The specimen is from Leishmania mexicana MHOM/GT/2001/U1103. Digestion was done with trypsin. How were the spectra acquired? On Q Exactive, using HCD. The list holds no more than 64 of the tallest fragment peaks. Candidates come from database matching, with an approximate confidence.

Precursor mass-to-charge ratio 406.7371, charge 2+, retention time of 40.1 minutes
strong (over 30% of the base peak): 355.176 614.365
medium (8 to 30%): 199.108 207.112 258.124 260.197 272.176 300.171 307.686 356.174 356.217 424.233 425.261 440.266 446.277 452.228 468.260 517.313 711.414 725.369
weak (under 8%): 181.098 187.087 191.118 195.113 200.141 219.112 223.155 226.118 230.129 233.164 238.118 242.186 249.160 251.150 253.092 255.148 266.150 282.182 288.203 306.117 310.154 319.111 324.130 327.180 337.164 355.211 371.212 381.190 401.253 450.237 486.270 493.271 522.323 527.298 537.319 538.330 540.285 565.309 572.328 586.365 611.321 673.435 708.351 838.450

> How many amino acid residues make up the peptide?
7 residues.

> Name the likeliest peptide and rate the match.
1. TPPAWLK, very strong, 99%

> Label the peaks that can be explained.
260.197 [y2] | 446.277 [y3] | 517.313 [y4] | 614.365 [y5] | 307.686 [y5++] | 711.414 [y6] | 356.217 [y6++] | 199.108 [b2] | 242.186 [y2-H2O] | 181.098 [b2-H2O] | 266.150 [int. PPA] | 355.176 [int. PAW] | 452.228 [int. PPAW] | 468.260 [int. PAWL] | 565.309 [int. PPAWL]

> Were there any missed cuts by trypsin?
None were missed.

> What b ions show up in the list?
b2.

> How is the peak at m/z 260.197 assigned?
m/z 260.197 is assigned as y2, that is, the last 2 residues (LK), charge 1+.